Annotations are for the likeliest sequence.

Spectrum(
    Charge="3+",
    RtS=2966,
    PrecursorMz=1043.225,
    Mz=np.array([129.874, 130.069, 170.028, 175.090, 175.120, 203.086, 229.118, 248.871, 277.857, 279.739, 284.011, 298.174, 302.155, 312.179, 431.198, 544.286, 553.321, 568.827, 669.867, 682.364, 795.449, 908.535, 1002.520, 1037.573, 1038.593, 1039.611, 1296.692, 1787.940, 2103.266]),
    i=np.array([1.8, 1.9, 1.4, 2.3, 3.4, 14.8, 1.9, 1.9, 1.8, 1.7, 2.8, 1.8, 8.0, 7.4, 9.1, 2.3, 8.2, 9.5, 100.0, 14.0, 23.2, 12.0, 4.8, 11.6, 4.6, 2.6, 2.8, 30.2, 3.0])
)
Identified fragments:
y1 175.120
y2 312.179
y4 553.321
y5 682.364
y6 795.449
y7 908.535
y8 1037.573
y9^2 568.827
y11^2 669.867
internal MA-28 175.090
internal MA 203.086
internal EV 229.118
internal MAV 302.155
internal MAVE 431.198
What it could be:
1) ITHVDEIMQQEVRPLMAVEIIEQLHR - 0.90
Bonds covered: 9 of 25; Taxon: Homo sapiens; Observed mass: 3126.653 Da

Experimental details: Material from Homo sapiens was analysed. Fragmentation used: HCD.